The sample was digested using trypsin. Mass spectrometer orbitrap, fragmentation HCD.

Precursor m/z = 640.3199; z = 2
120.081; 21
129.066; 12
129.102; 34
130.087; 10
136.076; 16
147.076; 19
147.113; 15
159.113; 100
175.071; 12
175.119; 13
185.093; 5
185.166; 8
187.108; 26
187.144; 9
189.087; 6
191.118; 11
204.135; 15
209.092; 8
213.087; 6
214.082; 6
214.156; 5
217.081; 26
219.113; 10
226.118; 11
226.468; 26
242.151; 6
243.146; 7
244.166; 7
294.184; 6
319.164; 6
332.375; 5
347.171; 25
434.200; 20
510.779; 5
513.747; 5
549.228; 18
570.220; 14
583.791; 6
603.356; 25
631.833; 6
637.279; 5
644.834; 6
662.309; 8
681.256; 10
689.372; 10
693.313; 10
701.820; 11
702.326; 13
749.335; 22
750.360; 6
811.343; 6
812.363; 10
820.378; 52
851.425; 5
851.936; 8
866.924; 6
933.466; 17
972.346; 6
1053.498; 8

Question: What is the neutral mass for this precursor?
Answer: First m/z − 1.00728, then × 2: 1278.625 Da.

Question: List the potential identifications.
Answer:
* AFQIASLN[Deamidated]GSDR (99%)

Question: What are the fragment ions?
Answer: 175.119 is y(1) | 434.200 is y(4) | 549.228 is y(5) | 662.309 is y(6) | 749.335 is y(7) | 820.378 is y(8) | 933.466 is y(9) | 219.113 is b(2) | 347.171 is b(3) | 191.118 is a(2) | 120.081 is immonium F

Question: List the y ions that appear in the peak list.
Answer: y1, y4, y5, y6, y7, y8 and y9.

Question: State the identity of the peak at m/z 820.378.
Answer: m/z 820.378 = y(8); the last 8 residues (ASLNGSDR), charge 1+.